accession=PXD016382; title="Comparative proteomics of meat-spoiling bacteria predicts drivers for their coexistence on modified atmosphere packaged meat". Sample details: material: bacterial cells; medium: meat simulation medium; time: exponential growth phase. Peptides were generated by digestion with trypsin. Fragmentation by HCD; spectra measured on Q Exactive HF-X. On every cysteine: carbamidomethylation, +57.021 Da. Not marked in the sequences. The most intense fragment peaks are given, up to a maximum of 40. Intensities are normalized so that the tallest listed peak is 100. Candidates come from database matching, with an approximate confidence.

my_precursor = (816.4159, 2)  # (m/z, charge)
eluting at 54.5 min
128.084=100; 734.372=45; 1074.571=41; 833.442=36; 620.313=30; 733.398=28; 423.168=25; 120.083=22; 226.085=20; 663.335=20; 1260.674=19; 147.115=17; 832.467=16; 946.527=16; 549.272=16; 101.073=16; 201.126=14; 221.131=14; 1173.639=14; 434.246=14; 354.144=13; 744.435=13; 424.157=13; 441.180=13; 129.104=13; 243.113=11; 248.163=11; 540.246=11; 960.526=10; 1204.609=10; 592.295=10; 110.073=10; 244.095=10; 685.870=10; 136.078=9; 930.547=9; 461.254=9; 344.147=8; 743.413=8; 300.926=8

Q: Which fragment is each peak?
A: 147.12 [y1] | 248.16 [y2] | 434.25 [y3] | 549.27 [y4] | 620.31 [y5] | 733.40 [y6] | 832.47 [y7] | 960.53 [y8] | 1074.57 [y9] | 1173.64 [y10] | 1260.67 [y11] | 244.10 [b2] | 129.10 [y1-H2O] | 685.87 [y12-H2O^2] | 226.09 [b2-H2O] | 354.14 [b3-H2O] | 441.18 [b4-H2O] | 540.25 [b5-H2O] | 243.11 [NQ internal] | 101.07 [imm Q]

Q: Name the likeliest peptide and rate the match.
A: ENQSVNQVIADWTK [0.99]

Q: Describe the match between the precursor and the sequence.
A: The mass error is +13.6 ppm, as the calculated m/z is 816.4048.

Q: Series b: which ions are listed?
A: b2.

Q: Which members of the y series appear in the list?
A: y1, y2, y3, y4, y5, y6, y7, y8, y9, y10 and y11.